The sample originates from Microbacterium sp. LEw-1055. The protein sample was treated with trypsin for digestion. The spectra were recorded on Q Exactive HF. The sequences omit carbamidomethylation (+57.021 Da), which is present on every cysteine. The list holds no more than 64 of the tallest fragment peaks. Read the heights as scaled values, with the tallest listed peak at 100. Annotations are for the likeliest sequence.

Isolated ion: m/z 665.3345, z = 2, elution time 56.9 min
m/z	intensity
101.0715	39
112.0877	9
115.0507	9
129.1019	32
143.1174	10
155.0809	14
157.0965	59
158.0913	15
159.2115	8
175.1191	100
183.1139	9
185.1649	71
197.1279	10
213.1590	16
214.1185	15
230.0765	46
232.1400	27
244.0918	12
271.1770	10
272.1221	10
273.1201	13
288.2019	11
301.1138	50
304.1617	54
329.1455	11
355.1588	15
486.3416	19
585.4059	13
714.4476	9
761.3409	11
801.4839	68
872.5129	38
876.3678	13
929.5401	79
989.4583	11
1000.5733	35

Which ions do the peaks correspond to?
m/z 101.0715: imm. Q
m/z 112.0877: imm. R-NH3
m/z 158.0913: y1-NH3+
m/z 175.1191: y1+
m/z 185.1649: a2+
m/z 213.1590: b2+
m/z 304.1617: y2+
m/z 761.3409: y6+
m/z 876.3678: y7+
m/z 989.4583: y8+

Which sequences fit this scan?
* LVQLDNDLDER: 99%
Likely also present: VGGDAGASEVVVLR [z=2] - b2+ 157.0965, b3+ 214.1185, y2+ 288.2019, b4+ 329.1455, y4+ 486.3416, y5+ 585.4059, y6+ 714.4476, y7+ 801.4839, y9+ 929.5401, y10+ 1000.5733